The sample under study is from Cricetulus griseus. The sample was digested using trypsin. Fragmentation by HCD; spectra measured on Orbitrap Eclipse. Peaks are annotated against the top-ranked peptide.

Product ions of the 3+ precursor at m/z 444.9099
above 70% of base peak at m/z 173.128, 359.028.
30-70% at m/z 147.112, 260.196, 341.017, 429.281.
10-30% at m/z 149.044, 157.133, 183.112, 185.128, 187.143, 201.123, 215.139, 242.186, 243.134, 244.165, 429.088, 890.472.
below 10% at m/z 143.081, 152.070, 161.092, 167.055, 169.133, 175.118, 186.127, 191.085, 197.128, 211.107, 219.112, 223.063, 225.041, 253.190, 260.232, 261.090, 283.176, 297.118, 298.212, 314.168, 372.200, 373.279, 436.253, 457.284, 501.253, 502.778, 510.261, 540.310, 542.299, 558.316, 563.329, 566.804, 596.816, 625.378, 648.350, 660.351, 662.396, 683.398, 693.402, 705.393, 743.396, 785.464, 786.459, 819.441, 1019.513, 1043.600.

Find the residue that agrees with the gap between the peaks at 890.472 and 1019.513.
The gap is 129.041, which matches glutamate (E), residue mass 129.043.

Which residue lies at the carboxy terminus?
That is lysine (K).

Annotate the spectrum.
147.112 (y1), 173.128 (a2), 183.112 (b2-H2O), 201.123 (b2), 283.176 (int. PGK), 314.168 (int. LEA), 429.281 (y4), 501.253 (y9-H2O++), 510.261 (y9++), 540.310 (y5-H2O), 566.804 (y10++), 705.393 (y6), 819.441 (y7), 890.472 (y8), 1019.513 (y9)

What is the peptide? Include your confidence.
SLLEANFEPGKK [0.99]

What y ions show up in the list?
y1, y4, y6, y7, y8, y9 and y10.